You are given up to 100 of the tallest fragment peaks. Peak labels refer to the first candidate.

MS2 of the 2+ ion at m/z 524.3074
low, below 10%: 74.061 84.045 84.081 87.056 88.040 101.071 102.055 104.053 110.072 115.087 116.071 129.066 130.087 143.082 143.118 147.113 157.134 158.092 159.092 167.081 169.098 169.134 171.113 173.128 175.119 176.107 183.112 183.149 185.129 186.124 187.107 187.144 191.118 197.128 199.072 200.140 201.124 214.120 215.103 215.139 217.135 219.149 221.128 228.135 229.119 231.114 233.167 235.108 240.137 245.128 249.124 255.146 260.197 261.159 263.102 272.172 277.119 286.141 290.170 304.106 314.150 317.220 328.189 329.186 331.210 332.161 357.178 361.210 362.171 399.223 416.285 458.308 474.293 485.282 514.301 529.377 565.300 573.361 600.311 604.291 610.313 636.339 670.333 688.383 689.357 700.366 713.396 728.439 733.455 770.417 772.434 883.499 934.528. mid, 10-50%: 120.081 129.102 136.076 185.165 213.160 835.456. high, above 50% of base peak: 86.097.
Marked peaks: y_1 = 147.113; y_2 = 290.170; y_3 = 361.210; y_4 = 474.293; y_5 = 573.361; y_6 = 688.383; y_7 = 835.456; y_8 = 934.528; b_2 = 213.160; y_1-18 = 129.102; y_1-17 = 130.087; b_8-18 = 883.499; a_2 = 185.165; internal-LA-28 = 157.134; internal-LA = 185.129; internal-DV-28 = 187.107; internal-DV = 215.103; internal-FD-28 = 235.108; internal-FD = 263.102; internal-DVL = 328.189; internal-VFD = 362.171; internal-DVLA = 399.223; imm K-17 = 84.081; imm L/I = 86.097; imm D = 88.040; imm F = 120.081
Best candidate: IVFDVLAE[+14.0157]K
Assignment confidence: fair, 75%
Could also be: none close
Observed mass: 1046.600 Da

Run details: Species sampled: Maribacter sp. MAR_2009_72. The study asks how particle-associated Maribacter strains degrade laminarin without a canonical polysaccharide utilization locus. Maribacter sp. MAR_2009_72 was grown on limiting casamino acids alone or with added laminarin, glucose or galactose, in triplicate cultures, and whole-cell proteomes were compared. Enzyme used for proteolysis: trypsin. Acquisition: HCD on Q Exactive HF.